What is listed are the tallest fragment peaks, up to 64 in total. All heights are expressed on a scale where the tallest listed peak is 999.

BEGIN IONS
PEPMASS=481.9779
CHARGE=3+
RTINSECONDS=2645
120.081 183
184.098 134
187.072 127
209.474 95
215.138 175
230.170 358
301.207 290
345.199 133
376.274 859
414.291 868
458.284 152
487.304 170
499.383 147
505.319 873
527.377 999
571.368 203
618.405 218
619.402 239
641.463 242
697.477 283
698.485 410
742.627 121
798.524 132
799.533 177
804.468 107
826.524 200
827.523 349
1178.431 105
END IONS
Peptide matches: {"(+229.16)-ALILGELEK(+229.16)": 0.99}
Modifications: a TMT 6/10/11-plex tag on the N-terminus and a TMT 6/10/11-plex tag on K9
Mass error: +0.3 ppm
From protein: Out at first protein homolog (OAF, Q86UD1)
Observed mass: 1442.912 Da
Order not shown by the fragments: none
Peak annotations:
ion	m/z
internal-GE	187.07
intact tag	230.17
b1	301.21
y1	376.27
b2	414.29
y2-H2O	487.30
a3	499.38
y2	505.32
b3	527.38
y3	618.41
b5	697.48
a6	798.52
y5	804.47
b6	826.52

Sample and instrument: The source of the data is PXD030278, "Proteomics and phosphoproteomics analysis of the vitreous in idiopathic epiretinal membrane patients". Taxonomy: Homo sapiens. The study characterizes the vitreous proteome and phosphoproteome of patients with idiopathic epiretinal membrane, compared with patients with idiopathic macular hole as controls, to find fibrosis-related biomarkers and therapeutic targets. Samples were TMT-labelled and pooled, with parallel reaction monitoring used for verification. Conditions of this sample: material: vitreous humor. Cleavage enzyme: trypsin. Mass spectrometer: Orbitrap Exploris 480. Fragmentation method: HCD.